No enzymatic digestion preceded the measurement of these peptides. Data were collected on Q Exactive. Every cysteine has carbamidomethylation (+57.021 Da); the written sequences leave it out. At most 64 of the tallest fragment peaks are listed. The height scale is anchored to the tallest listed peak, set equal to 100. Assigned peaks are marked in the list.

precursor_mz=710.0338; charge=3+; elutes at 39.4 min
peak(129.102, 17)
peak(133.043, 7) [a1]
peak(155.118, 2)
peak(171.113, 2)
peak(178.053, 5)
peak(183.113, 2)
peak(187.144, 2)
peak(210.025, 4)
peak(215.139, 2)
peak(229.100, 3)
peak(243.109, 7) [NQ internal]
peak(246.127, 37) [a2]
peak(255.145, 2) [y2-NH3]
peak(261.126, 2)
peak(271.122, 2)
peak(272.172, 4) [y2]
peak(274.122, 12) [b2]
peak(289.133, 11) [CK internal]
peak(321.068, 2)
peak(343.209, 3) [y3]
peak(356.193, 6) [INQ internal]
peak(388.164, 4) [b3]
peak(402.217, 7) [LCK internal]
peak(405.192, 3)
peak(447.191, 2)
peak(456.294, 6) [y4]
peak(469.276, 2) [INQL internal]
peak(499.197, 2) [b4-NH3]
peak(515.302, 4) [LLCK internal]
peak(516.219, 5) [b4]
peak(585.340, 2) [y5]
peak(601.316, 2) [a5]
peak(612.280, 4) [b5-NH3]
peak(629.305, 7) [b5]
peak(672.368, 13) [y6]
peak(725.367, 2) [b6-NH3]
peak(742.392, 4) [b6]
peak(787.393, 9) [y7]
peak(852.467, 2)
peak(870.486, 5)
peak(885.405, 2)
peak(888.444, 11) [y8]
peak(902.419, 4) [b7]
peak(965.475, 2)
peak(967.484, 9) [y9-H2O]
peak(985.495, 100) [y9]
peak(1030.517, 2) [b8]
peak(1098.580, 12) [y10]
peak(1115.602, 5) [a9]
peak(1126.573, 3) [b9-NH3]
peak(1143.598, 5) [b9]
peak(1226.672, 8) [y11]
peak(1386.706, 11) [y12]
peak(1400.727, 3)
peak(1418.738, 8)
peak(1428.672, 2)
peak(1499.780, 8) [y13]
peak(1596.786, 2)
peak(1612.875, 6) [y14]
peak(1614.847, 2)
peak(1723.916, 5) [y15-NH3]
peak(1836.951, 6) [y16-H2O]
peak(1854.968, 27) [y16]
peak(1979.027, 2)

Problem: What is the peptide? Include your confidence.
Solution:
  CINQLLCKLPTDSELAPR	high